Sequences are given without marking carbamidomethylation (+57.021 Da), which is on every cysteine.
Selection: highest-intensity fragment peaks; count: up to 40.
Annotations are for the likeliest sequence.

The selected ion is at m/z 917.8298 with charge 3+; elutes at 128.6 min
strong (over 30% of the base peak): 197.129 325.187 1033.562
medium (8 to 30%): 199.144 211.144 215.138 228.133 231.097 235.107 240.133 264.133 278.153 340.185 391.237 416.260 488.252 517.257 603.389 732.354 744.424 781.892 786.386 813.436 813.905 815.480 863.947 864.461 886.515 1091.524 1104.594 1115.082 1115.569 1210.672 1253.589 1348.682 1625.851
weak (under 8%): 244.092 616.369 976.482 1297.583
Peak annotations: 278.15 y2 +MK, 391.24 y3 +L, 603.39 y5 +VL, 416.26 y7^2+ +ID, 1210.67 y10 +HEL, 1625.85 y14, 813.44 y14^2+, 863.95 y15^2+ +T, 1033.56 y18^2+ +PLE, 1115.08 y19^2+ +Y, 199.14 b2 +VV, 1115.57 b20-H2O^2+, 325.19 internal-PVQ, 340.19 internal-PLE, 488.25 internal-PVQY
Likeliest peptide: VVPVQYPLETGPNFHELIDVLLMK
ID confidence: highly likely
Other contenders: none close
Modified residues: none
Elemental formula: C129H203N29O35S
Share of listed intensity explained: 47%
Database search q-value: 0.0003
Neutral mass: 2750.468 Da
Residues whose order the peaks leave open: P3-Q5, P7-E9, G11-F14, H15-L17, I18-D19, V20-L21, M23-K24

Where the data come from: Experimental condition: organism: human gut metagenome; material: feces. Protease: trypsin. Mass spectrometer: Q Exactive HF.